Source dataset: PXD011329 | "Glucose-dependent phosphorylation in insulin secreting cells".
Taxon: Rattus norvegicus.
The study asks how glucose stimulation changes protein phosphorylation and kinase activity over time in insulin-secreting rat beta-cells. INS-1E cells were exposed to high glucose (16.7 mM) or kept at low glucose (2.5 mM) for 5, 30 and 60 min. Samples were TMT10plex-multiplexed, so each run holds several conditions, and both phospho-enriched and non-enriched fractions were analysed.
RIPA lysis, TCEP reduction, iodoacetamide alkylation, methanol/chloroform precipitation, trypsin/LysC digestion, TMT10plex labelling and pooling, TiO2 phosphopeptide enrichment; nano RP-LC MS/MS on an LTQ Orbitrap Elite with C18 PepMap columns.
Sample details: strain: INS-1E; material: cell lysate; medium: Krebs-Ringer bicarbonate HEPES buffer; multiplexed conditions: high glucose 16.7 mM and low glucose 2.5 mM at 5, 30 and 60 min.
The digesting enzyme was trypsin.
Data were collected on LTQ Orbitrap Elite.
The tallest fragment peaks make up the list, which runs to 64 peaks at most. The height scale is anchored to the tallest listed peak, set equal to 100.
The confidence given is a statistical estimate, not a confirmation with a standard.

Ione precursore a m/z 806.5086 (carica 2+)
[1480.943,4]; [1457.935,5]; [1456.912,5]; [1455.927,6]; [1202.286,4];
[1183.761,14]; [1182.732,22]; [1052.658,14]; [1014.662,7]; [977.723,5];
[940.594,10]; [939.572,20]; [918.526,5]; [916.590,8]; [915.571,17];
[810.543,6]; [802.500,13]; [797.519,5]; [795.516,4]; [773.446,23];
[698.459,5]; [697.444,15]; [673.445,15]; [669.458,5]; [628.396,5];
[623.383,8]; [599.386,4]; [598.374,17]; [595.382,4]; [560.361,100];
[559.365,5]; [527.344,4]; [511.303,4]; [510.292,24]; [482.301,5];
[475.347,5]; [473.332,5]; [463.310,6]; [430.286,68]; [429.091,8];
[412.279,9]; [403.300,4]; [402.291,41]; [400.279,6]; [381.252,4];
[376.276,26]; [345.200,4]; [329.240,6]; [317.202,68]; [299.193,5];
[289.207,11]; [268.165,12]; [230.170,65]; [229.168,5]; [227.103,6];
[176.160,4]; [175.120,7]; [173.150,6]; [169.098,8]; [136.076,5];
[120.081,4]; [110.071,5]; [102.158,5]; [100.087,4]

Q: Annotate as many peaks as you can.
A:
169.098	internal PA
230.170	tag ion
268.165	internal PAV
289.207	a1
317.202	b1
376.276	y1
381.252	internal IPAV
402.291	a2
412.279	b2-H2O
430.286	b2
463.310	y2
510.292	internal PAVLE
527.344	b3
560.361	y3
598.374	b4
673.445	y4
697.444	b5
915.571	y6
939.572	b7
1052.658	b8
1182.732	y9

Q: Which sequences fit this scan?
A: (+229.16)-SIPAVLEIPSK(+229.16) - 0.99